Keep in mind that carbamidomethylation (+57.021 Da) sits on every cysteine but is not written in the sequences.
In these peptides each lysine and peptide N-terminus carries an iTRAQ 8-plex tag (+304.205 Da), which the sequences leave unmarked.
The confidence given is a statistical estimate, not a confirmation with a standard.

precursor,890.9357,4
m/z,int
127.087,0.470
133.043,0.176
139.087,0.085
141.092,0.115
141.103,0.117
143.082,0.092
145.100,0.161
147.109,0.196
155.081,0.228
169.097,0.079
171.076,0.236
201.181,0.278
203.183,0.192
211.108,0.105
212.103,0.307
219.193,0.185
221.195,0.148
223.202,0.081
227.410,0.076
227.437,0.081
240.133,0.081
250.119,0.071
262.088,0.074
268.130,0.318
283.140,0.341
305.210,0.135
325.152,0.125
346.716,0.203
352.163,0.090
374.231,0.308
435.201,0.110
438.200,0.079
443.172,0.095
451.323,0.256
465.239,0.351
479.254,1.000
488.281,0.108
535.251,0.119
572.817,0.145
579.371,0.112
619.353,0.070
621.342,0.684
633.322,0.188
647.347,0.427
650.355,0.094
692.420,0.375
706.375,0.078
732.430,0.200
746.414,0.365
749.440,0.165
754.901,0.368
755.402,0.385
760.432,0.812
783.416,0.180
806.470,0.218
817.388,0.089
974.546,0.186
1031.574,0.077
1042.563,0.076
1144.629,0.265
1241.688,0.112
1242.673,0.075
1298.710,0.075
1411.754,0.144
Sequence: CPALP(ox)NACTCTQDSVGPP(ox)GPP(ox)GPAGGP(ox)GAK
Est. probability: 0.20
Competing matches: CPALPNACTCTQDSVGP(ox)P(ox)GPP(ox)GPAGGP(ox)GAK (confidence 0.05)
Peaks accounted for for the first candidate: 133.043 (imm C(cam)) | 268.130 (internal-GPP(ox)) | 283.140 (internal-GPAG) | 305.210 (intact tag) | 325.152 (internal-GPP(ox)G) | 346.716 (y4(2+)) | 438.200 (internal-P(ox)GPP(ox)G) | 451.323 (y1) | 465.239 (b1) | 535.251 (internal-PP(ox)GPP(ox)G) | 572.817 (y10(2+)) | 579.371 (y3) | 621.342 (y11(2+)) | 633.322 (b3) | 692.420 (y4) | 706.375 (y13(2+)) | 732.430 (y5-NH3) | 746.414 (b4) | 749.440 (y5) | 754.901 (y14(2+)) | 755.402 (y14(2+) isotope) | 783.416 (y15(2+)) | 806.470 (y6) | 974.546 (y8) | 1031.574 (y9) | 1144.629 (y10) | 1241.688 (y11) | 1298.710 (y12) | 1411.754 (y13)

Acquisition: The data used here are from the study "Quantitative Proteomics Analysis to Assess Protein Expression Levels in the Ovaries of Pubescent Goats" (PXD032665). Biological source: Capra hircus. The protease here was trypsin. MS/MS acquired on Q Exactive HF.